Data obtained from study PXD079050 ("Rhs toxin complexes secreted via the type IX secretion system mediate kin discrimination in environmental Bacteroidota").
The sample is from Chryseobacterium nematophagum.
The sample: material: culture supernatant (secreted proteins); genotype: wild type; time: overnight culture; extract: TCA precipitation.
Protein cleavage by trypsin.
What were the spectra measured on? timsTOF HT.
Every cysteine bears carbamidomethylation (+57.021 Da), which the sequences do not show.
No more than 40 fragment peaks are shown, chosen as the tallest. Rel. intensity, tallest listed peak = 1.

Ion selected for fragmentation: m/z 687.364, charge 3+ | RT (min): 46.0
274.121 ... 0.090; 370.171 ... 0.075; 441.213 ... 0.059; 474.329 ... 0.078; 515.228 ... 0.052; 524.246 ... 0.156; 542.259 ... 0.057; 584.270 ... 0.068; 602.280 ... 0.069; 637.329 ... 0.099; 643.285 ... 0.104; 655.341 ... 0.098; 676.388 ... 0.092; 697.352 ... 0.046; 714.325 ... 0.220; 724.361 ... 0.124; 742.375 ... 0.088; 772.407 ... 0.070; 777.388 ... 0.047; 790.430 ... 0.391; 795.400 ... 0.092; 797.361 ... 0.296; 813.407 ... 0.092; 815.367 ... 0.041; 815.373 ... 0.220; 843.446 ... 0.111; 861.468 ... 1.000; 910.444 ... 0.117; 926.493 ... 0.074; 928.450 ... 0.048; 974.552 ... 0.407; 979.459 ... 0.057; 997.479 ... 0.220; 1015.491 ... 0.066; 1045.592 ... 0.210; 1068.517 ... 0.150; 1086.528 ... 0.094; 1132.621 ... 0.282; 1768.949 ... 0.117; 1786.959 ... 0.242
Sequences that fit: {"ICPGSQATLSAIANSDTIIK": 0.99}
Modified residues: only the fixed ones
Matched intensity: 78%
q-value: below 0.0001
Residues whose order the peaks leave open: I1-C2, P3-S5, S15-D16, T17-K20
Peak assignments: 274.12 -> b2 | 370.17 -> internal-PGSQ | 441.21 -> internal-PGSQA | 474.33 -> y4 | 515.23 -> b5 | 542.26 -> internal-PGSQAT | 643.29 -> b6 | 676.39 -> y6 | 714.33 -> b7 | 790.43 -> y7 | 797.36 -> b8-H2O | 815.37 -> b8 | 861.47 -> y8 | 910.44 -> b9-H2O | 928.45 -> b9 | 974.55 -> y9 | 997.48 -> b10-H2O | 1015.49 -> b10 | 1045.59 -> y10 | 1068.52 -> b11-H2O | 1086.53 -> b11 | 1132.62 -> y11 | 1768.95 -> y18-H2O | 1786.96 -> y18